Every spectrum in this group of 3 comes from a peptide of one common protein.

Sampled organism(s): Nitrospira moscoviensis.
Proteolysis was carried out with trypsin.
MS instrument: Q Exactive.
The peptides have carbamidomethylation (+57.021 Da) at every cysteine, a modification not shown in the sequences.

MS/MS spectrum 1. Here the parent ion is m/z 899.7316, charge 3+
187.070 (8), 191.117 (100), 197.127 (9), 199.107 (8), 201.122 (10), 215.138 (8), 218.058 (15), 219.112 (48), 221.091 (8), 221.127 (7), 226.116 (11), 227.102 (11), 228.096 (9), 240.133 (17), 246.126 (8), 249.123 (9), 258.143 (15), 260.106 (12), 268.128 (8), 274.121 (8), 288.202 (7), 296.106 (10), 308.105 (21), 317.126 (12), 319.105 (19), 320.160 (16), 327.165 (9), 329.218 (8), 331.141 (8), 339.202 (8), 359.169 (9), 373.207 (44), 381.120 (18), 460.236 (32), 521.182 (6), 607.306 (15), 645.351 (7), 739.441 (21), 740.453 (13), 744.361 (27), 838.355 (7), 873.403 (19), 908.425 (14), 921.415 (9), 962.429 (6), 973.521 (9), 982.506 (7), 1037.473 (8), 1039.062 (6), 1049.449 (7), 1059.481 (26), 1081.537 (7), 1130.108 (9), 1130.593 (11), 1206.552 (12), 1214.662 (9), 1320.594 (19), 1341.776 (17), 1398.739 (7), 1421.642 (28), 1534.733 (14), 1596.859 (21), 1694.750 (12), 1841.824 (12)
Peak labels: 373.207 y3, 460.236 y4, 607.306 y5, 744.361 y6, 873.403 y7, 1059.481 y8, 1206.552 y9, 1320.594 y10, 1421.642 y11, 1534.733 y12, 1694.750 y13, 1841.824 y14, 921.415 y14²⁺, 219.112 b2, 320.160 b3, 258.143 y2-H2O, 962.429 y15-NH3²⁺, 359.169 b4-H2O, 838.355 b8-H2O, 191.117 a2, 197.127 internal LT-H2O, 199.107 internal PE-CO, 215.138 internal LT, 218.058 internal GC, 221.091 internal YG, 221.127 internal FT-CO, 227.102 internal PE, 246.126 internal CL-CO, 249.123 internal FT, 274.121 internal CL, 308.105 internal FC, 319.105 internal TGC, 381.120 internal GCY
First choice: AFTGCYGVFCLTNFWEHFSPEK
Assignment confidence: 0.99

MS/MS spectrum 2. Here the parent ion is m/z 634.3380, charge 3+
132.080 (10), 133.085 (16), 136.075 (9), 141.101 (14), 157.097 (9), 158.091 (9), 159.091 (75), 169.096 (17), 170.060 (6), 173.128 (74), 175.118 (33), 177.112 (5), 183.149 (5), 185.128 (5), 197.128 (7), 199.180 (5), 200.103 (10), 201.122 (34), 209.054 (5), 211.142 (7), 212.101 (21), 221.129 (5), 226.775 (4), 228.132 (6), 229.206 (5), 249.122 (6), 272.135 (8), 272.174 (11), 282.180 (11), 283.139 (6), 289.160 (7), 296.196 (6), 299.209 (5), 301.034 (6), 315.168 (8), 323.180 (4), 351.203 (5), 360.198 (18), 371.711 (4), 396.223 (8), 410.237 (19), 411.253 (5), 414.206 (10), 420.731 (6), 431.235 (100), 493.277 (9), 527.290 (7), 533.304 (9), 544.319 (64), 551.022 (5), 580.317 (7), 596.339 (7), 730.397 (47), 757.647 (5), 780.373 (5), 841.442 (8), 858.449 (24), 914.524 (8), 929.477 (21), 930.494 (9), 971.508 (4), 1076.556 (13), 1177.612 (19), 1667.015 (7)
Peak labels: 175.118 y1, 289.160 y2, 360.198 y3, 431.235 y4, 544.319 y5, 730.397 y6, 858.449 y7, 1076.556 y9, 1177.612 y10, 201.122 b2, 315.168 b3, 596.339 b6, 158.091 y1-NH3, 272.135 y2-NH3, 414.206 y4-NH3, 527.290 y5-NH3, 173.128 a2, 141.101 internal PA-CO, 169.096 internal PA, 185.128 internal AL, 200.103 internal AQ, 212.101 internal NP, 221.129 internal TF-CO, 228.132 internal LN, 249.122 internal TF, 282.180 internal PAL, 283.139 internal NPA, 396.223 internal LNPA, 410.237 internal PALQ, 159.091 W immonium
First choice: SLNPALQTFAQWLAANR
Assignment confidence: 0.99

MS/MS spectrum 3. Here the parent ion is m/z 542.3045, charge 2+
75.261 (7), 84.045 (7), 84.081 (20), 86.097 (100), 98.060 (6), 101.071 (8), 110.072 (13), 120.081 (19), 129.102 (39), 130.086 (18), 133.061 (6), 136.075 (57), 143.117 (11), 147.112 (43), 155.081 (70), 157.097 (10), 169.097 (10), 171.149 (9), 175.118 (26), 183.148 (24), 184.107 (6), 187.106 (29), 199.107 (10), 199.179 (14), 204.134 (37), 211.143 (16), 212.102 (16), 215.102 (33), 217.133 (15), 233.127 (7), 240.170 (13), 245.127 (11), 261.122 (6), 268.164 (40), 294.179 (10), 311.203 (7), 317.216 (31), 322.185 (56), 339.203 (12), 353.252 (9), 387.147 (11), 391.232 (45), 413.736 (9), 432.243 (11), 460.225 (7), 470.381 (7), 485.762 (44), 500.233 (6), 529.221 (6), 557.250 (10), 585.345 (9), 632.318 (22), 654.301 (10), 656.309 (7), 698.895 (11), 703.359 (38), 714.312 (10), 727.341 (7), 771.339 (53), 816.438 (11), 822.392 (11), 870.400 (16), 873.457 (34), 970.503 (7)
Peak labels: 147.112 y1, 204.134 y2, 317.216 y3, 432.243 y4, 632.318 y6, 703.359 y7, 816.438 y8, 873.457 y9, 970.503 y10, 485.762 y10²⁺, 211.143 b2, 268.164 b3, 129.102 y1-H2O, 130.086 y1-NH3, 187.106 y2-NH3, 183.148 a2, 240.170 a3, 155.081 internal PG, 339.203 internal PGIA, 387.147 internal AAED, 84.045 E-H2O immonium, 84.081 K-NH3 immonium, 86.097 L/I immonium
First choice: LPGIAAEDIGK
Assignment confidence: 0.99

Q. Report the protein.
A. NmrA-like family domain-containing protein 1 (NMRAL, A0A0K2GHQ7).

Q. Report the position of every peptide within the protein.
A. AFTGCYGVFCLTNFWEHFSPEK (70-91), LPGIAAEDIGK (197-207), SLNPALQTFAQWLAANR (294-310).

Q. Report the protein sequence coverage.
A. Coverage: 50 of 316 residues, 16%.